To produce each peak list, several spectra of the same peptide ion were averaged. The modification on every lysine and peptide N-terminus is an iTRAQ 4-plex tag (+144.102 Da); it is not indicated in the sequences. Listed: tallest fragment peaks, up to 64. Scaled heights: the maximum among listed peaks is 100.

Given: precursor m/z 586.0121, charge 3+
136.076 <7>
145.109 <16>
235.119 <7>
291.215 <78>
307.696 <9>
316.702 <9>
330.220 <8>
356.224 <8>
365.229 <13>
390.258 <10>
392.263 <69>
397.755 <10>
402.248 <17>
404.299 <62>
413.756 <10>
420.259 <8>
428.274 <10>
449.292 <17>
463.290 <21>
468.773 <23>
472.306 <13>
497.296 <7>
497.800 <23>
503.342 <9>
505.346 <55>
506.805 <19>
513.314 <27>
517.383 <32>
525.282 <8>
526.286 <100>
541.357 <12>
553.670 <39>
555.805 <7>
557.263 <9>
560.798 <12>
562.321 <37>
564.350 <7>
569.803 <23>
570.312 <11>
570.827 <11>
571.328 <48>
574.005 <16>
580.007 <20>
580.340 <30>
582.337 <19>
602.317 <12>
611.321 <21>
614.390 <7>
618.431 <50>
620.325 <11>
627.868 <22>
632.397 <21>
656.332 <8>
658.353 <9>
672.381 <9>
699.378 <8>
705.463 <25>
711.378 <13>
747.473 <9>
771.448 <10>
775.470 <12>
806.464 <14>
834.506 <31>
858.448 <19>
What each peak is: 291.215 y1+, 404.299 y2+, 517.383 y3+, 618.431 y4+, 705.463 y5+, 330.220 b3++, 468.773 b5++, 526.286 b6++, 569.803 b7++, 620.325 b8++, 560.798 b7-H2O++, 611.321 b8-H2O++, 580.007 p-H2O+++, 580.340 p-NH3+++, 136.076 Imm-Y, 145.109 intact tag, 570.312 b7++ isotope
Candidates, best first: {"LKEYNDSTLLK": 0.99}
PTMs: only the fixed ones
Elemental formula: C71[13C]9H134N17[15N]3O23
Bonds covered: 7 of 10

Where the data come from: The sample was sourced from Plasmodium falciparum. Fragmentation mode: HCD.